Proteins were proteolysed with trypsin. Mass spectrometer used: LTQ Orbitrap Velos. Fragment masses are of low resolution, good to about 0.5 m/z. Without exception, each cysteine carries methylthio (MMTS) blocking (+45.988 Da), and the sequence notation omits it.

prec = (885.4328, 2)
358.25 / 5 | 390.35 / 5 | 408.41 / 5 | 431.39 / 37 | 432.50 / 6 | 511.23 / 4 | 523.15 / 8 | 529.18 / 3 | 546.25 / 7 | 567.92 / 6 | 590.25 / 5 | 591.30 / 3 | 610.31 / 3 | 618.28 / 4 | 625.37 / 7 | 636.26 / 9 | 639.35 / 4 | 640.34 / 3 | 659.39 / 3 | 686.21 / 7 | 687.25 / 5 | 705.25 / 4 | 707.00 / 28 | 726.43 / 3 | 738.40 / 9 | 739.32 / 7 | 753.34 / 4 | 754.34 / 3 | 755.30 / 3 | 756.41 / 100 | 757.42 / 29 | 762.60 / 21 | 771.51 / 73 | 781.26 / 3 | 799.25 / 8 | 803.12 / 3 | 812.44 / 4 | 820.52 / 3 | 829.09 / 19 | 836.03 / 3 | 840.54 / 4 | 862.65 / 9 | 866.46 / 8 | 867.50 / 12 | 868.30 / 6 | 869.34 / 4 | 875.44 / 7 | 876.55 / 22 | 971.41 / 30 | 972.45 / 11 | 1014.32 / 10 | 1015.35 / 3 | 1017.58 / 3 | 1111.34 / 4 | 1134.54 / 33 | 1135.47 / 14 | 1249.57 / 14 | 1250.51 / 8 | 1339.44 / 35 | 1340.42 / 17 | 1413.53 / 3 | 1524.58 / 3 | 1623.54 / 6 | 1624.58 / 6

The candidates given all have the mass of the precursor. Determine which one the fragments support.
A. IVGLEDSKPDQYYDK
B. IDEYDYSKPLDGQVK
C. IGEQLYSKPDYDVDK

Answer: B
Looking at matched b and y ions, we get 6 for A, 22 for B and 7 for C.

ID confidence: 0.99
Labelled peaks: y4 431.39, y5 +D 546.25, y6 +L 659.39, y7 +P 756.41, y9 +SK 971.41, y10 +Y 1134.54, y10++ 567.92, y11 +D 1249.57, y11++ 625.37, y12++ +Y 707.00, y13++ +E 771.51, y14++ +D 829.09, b3 +IDE 358.25, b5 +YD 636.26, b6 +Y 799.25, b8 +SK 1014.32, b9 +P 1111.34, b11 +LD 1339.44, b14 +GQV 1623.54, y5-NH3 529.18, y7-H2O 738.40, y8-H2O 866.46, y8-NH3 867.50, b5-H2O 618.28, b6-H2O 781.26, y13-H2O++ or b13++ 762.60, parent-H2O++ 876.55, y4 isotope 432.50, y7 isotope 757.42, y9 isotope 972.45, b8 isotope 1015.35, y10 isotope 1135.47, y11 isotope 1250.51, b11 isotope 1340.42, b14 isotope 1624.58